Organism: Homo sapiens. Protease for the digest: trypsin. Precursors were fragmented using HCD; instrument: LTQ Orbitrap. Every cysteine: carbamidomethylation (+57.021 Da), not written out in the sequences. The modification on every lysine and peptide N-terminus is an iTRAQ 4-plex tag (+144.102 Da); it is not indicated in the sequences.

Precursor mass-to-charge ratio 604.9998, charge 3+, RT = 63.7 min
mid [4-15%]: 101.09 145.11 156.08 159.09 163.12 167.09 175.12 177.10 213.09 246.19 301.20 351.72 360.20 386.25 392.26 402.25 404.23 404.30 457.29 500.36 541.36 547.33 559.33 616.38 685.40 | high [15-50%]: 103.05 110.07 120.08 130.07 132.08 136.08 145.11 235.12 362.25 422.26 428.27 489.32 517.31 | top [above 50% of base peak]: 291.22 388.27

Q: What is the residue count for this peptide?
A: 13 residues.

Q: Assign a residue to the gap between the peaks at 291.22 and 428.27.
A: The separation is 137.05, consistent with histidine (H) at residue mass 137.06.

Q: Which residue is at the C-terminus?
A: Lysine (K).

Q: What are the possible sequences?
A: LQALDTGWNELHK
How sure: 99%
Lower-ranked matches: none close

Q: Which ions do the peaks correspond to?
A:
y(1): 291.22
y(2): 428.27
y(3): 541.36
b(2): 386.25
b(3): 457.29
b(5): 685.40
imm H: 110.07
imm W: 159.09
cleaved tag: 145.11

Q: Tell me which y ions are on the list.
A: y1, y2 and y3.

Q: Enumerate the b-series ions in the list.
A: b2, b3 and b5.

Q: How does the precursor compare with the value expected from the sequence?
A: Expected m/z 604.9997; deviation +0.1 ppm.

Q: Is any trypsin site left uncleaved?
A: Count: 0.